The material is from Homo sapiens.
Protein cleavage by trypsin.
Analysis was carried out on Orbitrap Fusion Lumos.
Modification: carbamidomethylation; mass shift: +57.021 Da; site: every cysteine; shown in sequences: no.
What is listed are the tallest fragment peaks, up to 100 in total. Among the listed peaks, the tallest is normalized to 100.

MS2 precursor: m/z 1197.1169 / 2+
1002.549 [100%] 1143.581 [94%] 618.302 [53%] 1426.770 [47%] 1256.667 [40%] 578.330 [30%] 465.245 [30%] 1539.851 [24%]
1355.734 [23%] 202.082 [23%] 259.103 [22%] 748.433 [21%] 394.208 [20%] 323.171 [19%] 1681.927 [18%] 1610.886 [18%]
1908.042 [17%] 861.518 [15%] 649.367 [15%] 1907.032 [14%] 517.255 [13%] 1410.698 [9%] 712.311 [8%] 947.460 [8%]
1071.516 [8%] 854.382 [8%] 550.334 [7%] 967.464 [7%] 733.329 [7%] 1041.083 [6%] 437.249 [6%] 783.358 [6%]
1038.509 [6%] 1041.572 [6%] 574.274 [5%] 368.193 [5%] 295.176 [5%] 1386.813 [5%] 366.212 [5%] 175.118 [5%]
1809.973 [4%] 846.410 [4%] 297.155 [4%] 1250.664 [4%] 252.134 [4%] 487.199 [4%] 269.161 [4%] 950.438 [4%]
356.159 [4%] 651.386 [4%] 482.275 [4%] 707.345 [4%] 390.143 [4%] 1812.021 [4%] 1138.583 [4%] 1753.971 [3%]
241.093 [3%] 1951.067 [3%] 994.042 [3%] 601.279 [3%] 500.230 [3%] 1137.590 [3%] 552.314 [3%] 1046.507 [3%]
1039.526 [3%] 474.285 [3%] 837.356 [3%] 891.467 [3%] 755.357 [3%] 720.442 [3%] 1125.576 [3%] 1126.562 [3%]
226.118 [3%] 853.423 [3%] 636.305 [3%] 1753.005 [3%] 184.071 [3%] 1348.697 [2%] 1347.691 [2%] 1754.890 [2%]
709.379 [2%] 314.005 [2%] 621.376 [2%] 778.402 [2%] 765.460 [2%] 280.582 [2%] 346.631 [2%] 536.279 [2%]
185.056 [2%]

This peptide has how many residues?
Residues: 24.

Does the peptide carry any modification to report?
No, there is none to report.

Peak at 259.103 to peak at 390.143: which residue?
A difference of 131.040 is observed; it matches methionine (M), residue mass 131.040.

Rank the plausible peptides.
NSGMPPGAAAIAVLPVTLDTPMNR
How sure: 99%

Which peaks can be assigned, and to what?
y1 (175.118), b2-H2O (184.071), b2-NH3 (185.056), b2 (202.082), internal PGA (226.118), b3-H2O (241.093), internal PPG (252.134), b3 (259.103), internal PGAA (297.155), internal PPGA (323.171), internal PGAAA (368.193), b4 (390.143), internal PPGAA (394.208), internal PPGAAA (465.245), b5 (487.199), y4-NH3 (500.230), y4 (517.255), y5-NH3 (601.279), y5 (618.302), b8 (712.311), y6 (733.329), b10-NH3 (837.356), y7 (846.410), b10 (854.382), y8 (947.460), b11-NH3 (950.438), b11 (967.464), y20-NH3(2+) (994.042), y20(2+) (1002.549), b12 (1038.509), y10-H2O (1125.576), y10-NH3 (1126.562), y10 (1143.581), b14 (1250.664), y11 (1256.667), y12 (1355.734), y13 (1426.770), y14 (1539.851), y15 (1610.886), y16 (1681.927), y18 (1809.973), y19 (1907.032), y19+i (1908.042)

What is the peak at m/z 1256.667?
That's y11 at m/z 1256.667, in other words the last 11 residues (LPVTLDTPMNR), charge 1+.